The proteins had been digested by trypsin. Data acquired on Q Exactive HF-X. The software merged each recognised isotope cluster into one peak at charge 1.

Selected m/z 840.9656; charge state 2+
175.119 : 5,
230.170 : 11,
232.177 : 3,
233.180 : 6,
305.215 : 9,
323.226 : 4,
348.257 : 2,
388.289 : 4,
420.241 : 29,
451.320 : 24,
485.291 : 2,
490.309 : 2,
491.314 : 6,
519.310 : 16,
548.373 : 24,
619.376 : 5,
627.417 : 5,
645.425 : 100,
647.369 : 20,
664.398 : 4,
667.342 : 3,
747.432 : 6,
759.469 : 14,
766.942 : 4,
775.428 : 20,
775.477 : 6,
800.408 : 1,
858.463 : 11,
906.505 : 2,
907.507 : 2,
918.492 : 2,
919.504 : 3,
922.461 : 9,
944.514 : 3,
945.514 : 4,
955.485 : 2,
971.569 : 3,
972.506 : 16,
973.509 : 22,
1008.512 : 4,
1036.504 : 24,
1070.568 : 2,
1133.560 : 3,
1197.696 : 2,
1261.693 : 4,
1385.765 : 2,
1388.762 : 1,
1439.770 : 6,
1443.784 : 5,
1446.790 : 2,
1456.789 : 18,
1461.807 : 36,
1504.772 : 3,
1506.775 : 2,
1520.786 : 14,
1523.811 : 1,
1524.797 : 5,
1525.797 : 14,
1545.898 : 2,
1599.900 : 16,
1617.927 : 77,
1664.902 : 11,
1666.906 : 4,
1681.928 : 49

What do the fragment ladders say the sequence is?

Converting the precursor at m/z 840.9656 (2+) to neutral mass gives 1679.917 Da.

y series, C-terminal end first, starting from the mass of water plus a proton (19.018):
y1 451.320: +432.302 = K(+304.21)
y2 548.373: +97.053 = P
y3 645.425: +97.052 = P
y4 759.469: +114.044 = N
y5 906.505: +147.036 = M(+15.99)
y? 1261.693: +355.188 = a stretch that the mass alone does not identify
Beyond the last y ion, up to the whole peptide (MH+): 419.23 = D with the terminal +304.21

Reading from the N-terminal end, the b series starts at a proton (1.007):
b1 420.241: +419.234 = D with the terminal +304.21
b2 519.310: +99.069 = V
b3 647.369: +128.059 = Q
b4 775.428: +128.059 = Q
b5 922.461: +147.033 = M(+15.99)
b6 1036.504: +114.043 = N
b7 1133.560: +97.056 = P
Going from the last b ion to the whole peptide (MH+ minus water): 529.35 = perhaps K(+304.21) + P (order unknown)

Result: (tmtpro)-DVQQM(ox)NPPK(tmtpro), 1679.916 Da (calculated).

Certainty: 0.99
Peak assignments:
tag ion	305.215
b1	420.241
y1	451.320
a2	491.314
b2	519.310
y2	548.373
a3	619.376
y3-H2O	627.417
y3	645.425
b3	647.369
a4	747.432
y4	759.469
b4	775.428
b5-CH4SO	858.463
y5	906.505
y5 isotope	907.507
b5	922.461
b6-CH4SO	972.506
a6	1008.512
b6	1036.504
b7	1133.560
y8-CH4SO	1197.696
y8	1261.693